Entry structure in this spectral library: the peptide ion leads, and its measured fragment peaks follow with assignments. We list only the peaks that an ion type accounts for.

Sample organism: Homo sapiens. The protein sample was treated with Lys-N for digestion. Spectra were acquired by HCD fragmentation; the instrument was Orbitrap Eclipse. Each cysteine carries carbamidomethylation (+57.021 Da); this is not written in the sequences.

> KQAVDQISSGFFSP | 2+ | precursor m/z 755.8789
120.081;999 [imm. F]
185.092;70 [y2-H2O]
203.102;566 [y2]
235.108;117 [int. FS]
240.135;68 [b2-NH3]
244.093;93 [int. DQ]
332.161;75 [y3-H2O]
426.726;48 [b8-H2O 2+]
427.268;92 [b4]
498.760;71 [b10-H2O 2+]
542.291;71 [b5]
670.347;130 [b6]
783.432;232 [b7]
996.515;58 [b10-H2O]
1014.517;405 [b10]
1161.587;548 [b11]
1308.658;133 [b12]
1377.657;61 [b13-H2O]
Match probability: 99%